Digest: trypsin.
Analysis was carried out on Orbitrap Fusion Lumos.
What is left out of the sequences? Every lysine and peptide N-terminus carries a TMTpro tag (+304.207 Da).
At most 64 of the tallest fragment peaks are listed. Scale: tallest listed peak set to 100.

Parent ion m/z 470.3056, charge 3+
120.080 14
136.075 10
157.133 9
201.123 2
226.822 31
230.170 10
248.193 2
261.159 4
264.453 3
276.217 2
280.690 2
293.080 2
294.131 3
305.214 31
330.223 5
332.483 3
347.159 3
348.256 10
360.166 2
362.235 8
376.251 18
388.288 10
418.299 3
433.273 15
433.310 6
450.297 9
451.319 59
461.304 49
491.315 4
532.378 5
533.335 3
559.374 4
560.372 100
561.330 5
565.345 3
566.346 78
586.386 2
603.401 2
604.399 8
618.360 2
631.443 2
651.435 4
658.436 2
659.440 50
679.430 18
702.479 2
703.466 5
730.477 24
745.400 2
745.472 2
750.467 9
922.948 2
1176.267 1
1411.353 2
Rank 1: GVVVAIDK
Assignment confidence: 0.99
Modified residues: only the fixed ones
Calculated monoisotopic mass: 1407.8946 Da
Share of listed intensity explained: 66%
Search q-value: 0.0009
Precursor neutral mass: 1407.895 Da
Residues the ladder does not order: none
Annotation: 305.21 = tag ion | 362.24 = b1 | 433.31 = a2 | 451.32 = y1 | 461.30 = b2 | 532.38 = a3 | 560.37 = b3 | 566.35 = y2 | 631.44 = a4 | 659.44 = b4 | 679.43 = y3 | 702.48 = a5 | 730.48 = b5 | 750.47 = y4